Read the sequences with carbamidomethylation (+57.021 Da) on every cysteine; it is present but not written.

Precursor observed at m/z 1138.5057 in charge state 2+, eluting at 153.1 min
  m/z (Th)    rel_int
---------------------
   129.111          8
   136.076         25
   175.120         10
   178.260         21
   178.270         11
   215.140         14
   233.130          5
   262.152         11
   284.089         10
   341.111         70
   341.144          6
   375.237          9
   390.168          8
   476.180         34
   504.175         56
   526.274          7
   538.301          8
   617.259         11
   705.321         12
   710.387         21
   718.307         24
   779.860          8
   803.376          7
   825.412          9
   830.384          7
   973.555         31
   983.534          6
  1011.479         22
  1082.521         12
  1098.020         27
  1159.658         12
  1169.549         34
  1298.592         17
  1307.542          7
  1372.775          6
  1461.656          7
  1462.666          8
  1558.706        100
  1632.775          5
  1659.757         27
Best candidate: EN(-nh3)GGYITPYESAGEDATYISR
Probability: 0.70
Other contenders: another sequence or form, probability 0.30
Peaks accounted for: 1558.71 is y14; 341.11 is b4; 504.18 is b5; 476.18 is a5; 1169.55 is y11; 1659.76 is y15; 136.08 is Y immonium; 718.31 is b7; 1011.48 is y9; 710.39 is y6; 1298.59 is y12; 215.14 is internal IT; 1082.52 is y10; 262.15 is y2; 617.26 is b6; 284.09 is b3; 175.12 is y1; 375.24 is y3; 825.41 is y7; 390.17 is internal PYE; 538.30 is y4; 1462.67 is y13 M+1; 779.86 is y14 2+; 830.38 is y15 2+; 1461.66 is y13

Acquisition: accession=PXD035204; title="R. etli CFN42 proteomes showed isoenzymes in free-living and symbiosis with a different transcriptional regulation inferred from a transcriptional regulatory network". The sample is from Rhizobium etli CFN 42. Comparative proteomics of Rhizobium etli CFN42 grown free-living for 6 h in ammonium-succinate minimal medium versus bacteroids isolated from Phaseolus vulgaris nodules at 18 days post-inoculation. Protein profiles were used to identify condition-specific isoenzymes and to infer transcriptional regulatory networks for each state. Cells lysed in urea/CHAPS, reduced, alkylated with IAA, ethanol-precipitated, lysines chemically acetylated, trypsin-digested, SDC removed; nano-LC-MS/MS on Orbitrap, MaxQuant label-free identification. Experimental condition: strain: CFN42; material: bacteroids from root nodules; setting: symbiosis with Phaseolus vulgaris; time: 18 days post-inoculation. The proteins were cleaved with trypsin. Tandem mass spectra were obtained on LTQ by means of HCD fragmentation.